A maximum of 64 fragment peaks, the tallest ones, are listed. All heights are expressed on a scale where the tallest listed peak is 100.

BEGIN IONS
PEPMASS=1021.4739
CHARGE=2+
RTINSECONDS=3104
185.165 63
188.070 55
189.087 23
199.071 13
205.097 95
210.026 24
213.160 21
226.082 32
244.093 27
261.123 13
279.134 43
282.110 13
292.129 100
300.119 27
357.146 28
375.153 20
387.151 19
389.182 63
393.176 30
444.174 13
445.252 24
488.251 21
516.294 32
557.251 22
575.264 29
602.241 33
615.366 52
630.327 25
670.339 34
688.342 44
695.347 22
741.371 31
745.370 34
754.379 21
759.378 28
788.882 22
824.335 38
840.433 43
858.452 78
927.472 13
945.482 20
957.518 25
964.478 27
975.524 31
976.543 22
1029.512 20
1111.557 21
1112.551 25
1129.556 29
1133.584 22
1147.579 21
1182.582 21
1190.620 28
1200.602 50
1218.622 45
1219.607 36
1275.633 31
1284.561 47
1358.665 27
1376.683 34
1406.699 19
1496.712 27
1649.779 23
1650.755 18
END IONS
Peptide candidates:
1. ENPPHIAVSTTAGTGSETSW | 99%
Chemical formula: C87H132N24O33
Calculated monoisotopic mass: 2040.9389 Da
Matched intensity: 54%
Cleavages seen: 13 of 19
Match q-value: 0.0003
Neutral mass: 2040.933 Da
Termini: one end was not made by the enzyme
Order not fixed by the main ion series: E1-N2, P3-H5, G15-E17
Peaks accounted for: int(ST) 189.087; y1 205.097; b2-18 226.082; b2 244.093; y2 292.129; int(TGSE) 375.153; y3 393.176; int(PPHIA) 516.294; b5-18 557.251; b5 575.264; int(PPHIAV) 615.366; b6-18 670.339; b6 688.342; b7-18 741.371; b7 759.378; y8 824.335; b8-18 840.433; b8 858.452; b9-18 927.472; b9 945.482; b10-17 1029.512; b11-18 1129.556; b11 1147.579; a12 1190.620; b12-18 1200.602; b12 1218.622; b13 1275.633; b14-18 1358.665; b14 1376.683; b17 1649.779

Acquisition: Proteins were proteolysed with trypsin. Fragmentation: HCD; instrument: Q Exactive.